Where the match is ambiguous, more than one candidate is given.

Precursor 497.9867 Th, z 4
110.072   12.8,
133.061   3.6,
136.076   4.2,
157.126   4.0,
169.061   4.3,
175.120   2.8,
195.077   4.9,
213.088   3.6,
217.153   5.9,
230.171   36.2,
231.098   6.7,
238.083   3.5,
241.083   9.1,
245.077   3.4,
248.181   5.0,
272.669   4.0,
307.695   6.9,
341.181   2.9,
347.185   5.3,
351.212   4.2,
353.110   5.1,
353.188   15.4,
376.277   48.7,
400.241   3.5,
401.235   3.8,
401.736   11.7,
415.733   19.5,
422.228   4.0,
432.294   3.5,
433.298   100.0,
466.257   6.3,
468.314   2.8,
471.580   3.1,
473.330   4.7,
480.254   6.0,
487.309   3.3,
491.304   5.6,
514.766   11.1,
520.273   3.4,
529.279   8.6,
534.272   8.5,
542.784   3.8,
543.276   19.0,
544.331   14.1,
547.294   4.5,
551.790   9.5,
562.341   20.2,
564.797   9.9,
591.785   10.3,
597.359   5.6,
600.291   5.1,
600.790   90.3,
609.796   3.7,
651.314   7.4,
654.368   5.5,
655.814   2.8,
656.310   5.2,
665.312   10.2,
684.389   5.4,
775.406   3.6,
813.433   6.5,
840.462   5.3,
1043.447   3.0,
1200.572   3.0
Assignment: (tmt)-RVESEES(ph)GDEEGK(tmt)
Chance of being right: 99%
Mods: a TMT 6/10/11-plex tag on the N-terminus, phosphorylation on S7 and a TMT 6/10/11-plex tag on K13; Error: +1.8 ppm; Intensity explained: 64%; Cleavages seen: 7 of 12; Protein: Protein phosphatase 1 regulatory subunit 7 (Ppp1r7, Q3UM45); Position in protein: 21-33; Protein's organism: Mus musculus; Order taken from the database: R1-E3, S7-E10
Explained peaks: 217.153 (y2++) | 230.171 (cleaved tag) | 245.077 (internal-DE) | 272.669 (y3-H2O++) | 307.695 (b3++) | 351.212 (b4++) | 376.277 (y1) | 415.733 (b5++) | 433.298 (y2) | 468.314 (b2-NH3) | 480.254 (b6++) | 514.766 (b7-H3PO4++) | 543.276 (b8-H3PO4++) | 544.331 (y3-H2O) | 562.341 (y3) | 597.359 (b3-NH3) | 600.790 (b9-H3PO4++) | 665.312 (b10-H3PO4++) | 684.389 (b4-NH3) | 813.433 (b5-NH3) | 1200.572 (b9-H3PO4)

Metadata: The analysed material came from Mus musculus. Islet proteins digested, TMT labeled, sequential TiO2 enrichment of phosphopeptides and formerly sialylated N-linked glycopeptides; LC-MS/MS on Orbitrap Fusion Lumos and Q Exactive HF. Sample conditions: strain: C57BL/6J; material: pancreatic islets.